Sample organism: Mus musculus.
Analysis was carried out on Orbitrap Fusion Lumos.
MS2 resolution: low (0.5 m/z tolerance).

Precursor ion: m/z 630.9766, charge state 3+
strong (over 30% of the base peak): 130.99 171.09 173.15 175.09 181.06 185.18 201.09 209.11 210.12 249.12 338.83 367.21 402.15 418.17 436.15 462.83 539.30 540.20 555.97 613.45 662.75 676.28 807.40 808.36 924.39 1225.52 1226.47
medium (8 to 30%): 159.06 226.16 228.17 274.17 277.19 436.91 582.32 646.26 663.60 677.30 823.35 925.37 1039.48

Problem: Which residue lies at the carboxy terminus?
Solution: Residue: arginine (R).

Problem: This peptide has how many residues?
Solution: The peptide is 17 residues long.

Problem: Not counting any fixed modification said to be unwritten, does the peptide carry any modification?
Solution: Yes. To report: ammonia loss on the N-terminus.

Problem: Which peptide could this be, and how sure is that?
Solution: (-nh3)-QPGTSLVDADTFHHQVR (confidence 99%)

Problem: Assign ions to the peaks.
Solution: {"y1": 175.09, "a2": 181.06, "b2": 209.11, "y2": 274.17, "y5++": 338.83, "b4": 367.21, "y3": 402.15, "b5-H2O": 436.15, "y7++": 462.83, "y4": 539.30, "y4 isotope": 540.20, "y9++": 555.97, "y10++": 613.45, "y11++": 662.75, "y5": 676.28, "y5 isotope": 677.30, "y6": 823.35, "y7": 924.39, "y7 isotope": 925.37, "y8": 1039.48, "y10": 1225.52, "y10 isotope": 1226.47}